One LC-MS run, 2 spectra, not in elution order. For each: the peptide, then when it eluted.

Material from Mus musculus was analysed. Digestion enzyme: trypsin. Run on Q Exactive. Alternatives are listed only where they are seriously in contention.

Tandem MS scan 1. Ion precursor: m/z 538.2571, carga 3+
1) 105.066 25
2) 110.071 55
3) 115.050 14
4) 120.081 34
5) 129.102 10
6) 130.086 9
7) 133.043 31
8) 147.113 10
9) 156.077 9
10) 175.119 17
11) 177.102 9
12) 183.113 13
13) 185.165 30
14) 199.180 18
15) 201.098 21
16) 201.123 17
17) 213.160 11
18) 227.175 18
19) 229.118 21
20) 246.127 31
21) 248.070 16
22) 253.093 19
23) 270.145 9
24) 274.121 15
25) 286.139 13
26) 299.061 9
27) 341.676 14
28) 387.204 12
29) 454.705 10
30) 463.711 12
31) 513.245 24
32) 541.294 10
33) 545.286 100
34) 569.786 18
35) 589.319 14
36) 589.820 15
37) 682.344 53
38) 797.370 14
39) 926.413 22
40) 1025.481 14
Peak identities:
175.119: y1 +R
545.286: y4 +PLC(cam)
682.344: y5 +H
341.676: y5++
797.370: y6 +D
926.413: y7 +E
463.711: y7++
1025.481: y8 +V
513.245: y8++
569.786: y9++ +L
115.050: b2 +GG
454.705: y7-H2O++
185.165: int(LV-CO)
199.180: int(LL-CO)
201.123: int(VE-CO)
213.160: int(LV)
227.175: int(LL)
229.118: int(VE)
246.127: int(C(cam)L-CO)
248.070: int(SC(cam))
253.093: int(DH)
274.121: int(C(cam)L)
387.204: int(C(cam)LL)
110.071: H immonium
133.043: C(cam) immonium
Proposed peptide: GGSC(cam)LLVEDHPLC(cam)R, probability 0.99
Eluted at 37.8 min

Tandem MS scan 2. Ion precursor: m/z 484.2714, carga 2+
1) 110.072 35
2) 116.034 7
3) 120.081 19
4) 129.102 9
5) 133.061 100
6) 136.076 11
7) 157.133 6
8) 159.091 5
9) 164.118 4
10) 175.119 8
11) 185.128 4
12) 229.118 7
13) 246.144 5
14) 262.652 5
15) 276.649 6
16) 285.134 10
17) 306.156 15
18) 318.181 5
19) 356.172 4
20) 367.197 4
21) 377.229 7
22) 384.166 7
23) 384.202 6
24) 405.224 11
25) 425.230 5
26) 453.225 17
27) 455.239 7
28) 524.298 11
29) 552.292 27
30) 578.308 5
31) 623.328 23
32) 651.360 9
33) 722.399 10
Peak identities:
133.061: y1 +N
246.144: y2 +L
405.224: b4
552.292: b5 +F
276.649: b5++
651.360: b6 +V
722.399: b7 +A
116.034: y1-NH3
229.118: y2-NH3
377.229: a4
524.298: a5
157.133: int(AL-CO)
185.128: int(AL)
285.134: int(HF)
306.156: int(PAH)
318.181: int(FVA)
356.172: int(AHF)
384.202: int(HFV)
453.225: int(PAHF)
455.239: int(AHFV)
623.328: int(PAHFVA)
110.072: H immonium
120.081: F immonium
Proposed peptide: VPAHFVALN, probability 0.98
Eluted at 39.8 min